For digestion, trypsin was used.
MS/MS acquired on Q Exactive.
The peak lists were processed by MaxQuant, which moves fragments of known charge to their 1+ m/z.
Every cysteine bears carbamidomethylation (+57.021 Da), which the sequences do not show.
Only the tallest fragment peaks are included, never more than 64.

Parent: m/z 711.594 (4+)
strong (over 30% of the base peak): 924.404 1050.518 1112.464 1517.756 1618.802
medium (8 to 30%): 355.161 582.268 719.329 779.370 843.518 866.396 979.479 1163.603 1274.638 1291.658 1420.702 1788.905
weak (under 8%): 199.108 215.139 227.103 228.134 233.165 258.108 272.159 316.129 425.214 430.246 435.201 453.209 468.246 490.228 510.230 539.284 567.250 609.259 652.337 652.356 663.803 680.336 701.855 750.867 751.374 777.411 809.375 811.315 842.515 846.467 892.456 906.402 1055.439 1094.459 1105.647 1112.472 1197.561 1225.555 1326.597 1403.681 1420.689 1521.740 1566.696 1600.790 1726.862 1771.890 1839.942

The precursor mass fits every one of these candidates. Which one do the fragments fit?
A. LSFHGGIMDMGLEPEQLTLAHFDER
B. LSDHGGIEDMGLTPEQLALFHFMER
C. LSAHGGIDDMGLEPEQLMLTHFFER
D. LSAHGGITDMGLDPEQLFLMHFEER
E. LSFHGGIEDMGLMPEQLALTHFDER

Pick B, LSDHGGIEDMGLTPEQLALFHFMER. Matched b and y ions by option: 0 for A, 23 for B, 3 for C, 1 for D and 0 for E.

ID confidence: firm, 99%
Assigned peaks:
- 435.20: y3
- 582.27: y4
- 719.33: y5
- 866.40: y6
- 979.48: y7
- 1050.52: y8
- 1163.60: y9
- 1291.66: y10
- 1420.70: y11
- 1517.76: y12
- 1618.80: y13
- 1788.91: y15
- 453.21: b4
- 510.23: b5
- 567.25: b6
- 680.34: b7
- 809.38: b8
- 924.40: b9
- 1055.44: b10
- 1112.46: b11
- 1225.56: b12
- 1326.60: b13
- 663.80: b13^2+
- 1274.64: y10-NH3
- 1403.68: y11-NH3
- 701.86: y11-H2O^2+
- 750.87: y12-NH3^2+
- 1600.79: y13-H2O
- 1771.89: y15-NH3
- 1094.46: b11-H2O
- 425.21: a4
- 652.34: a7
- 1197.56: a12
- 199.11: internal TP
- 215.14: internal LT
- 227.10: internal PE
- 228.13: internal GGI
- 258.11: internal EQ
- 272.16: internal GLT
- 355.16: internal PEQ
- 468.25: internal PEQL
- 539.28: internal PEQLA
- 751.37: y12-NH3^2+ isotope